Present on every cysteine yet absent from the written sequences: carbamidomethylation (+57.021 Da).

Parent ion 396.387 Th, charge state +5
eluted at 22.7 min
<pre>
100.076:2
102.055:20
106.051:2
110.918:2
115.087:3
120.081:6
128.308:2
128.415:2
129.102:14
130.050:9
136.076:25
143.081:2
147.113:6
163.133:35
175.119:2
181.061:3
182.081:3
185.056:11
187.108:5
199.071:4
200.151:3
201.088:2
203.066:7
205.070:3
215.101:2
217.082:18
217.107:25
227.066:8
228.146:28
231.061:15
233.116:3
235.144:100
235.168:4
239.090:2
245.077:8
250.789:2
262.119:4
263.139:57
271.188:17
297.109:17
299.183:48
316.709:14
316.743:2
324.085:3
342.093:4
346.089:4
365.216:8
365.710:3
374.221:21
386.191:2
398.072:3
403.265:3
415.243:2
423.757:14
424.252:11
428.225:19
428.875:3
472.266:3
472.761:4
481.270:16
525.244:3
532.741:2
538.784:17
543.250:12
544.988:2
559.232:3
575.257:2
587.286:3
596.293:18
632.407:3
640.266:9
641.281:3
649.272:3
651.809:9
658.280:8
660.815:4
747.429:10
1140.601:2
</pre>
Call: RAAEDDEDDDVDTKKQK
ID confidence: 99%
Formula: C78H128N24O36
Explained intensity: 44%
Protein's organism: Homo sapiens
Explained peaks:
imm(E) 102.06
y1-18 129.10
y1 147.11
a2 200.15
b2 228.15
a3 271.19
b3 299.18
y5^2+ 316.71
int(DDD) 346.09
y6-18^2+ 365.22
y6-17^2+ 365.71
y6^2+ 374.22
y3 403.27
y7-17^2+ 415.24
y7^2+ 423.76
b4 428.23
y8-18^2+ 472.27
y8-17^2+ 472.76
y8^2+ 481.27
b5-18 525.24
y9^2+ 538.78
b5 543.25
y10-18^2+ 587.29
y10^2+ 596.29
y5 632.41
b6-18 640.27
y11-18^2+ 651.81
b6 658.28
y11^2+ 660.82
y6 747.43

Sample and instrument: The sample comes from Homo sapiens. The sample: material: prostate tissue, FFPE radical prostatectomy; extract: whole cell protein extract, FASP digest; method: super-SILAC spike-in, SAX fractionation, Q Exactive. The enzyme used for digestion was trypsin. Fragment ions were generated by HCD.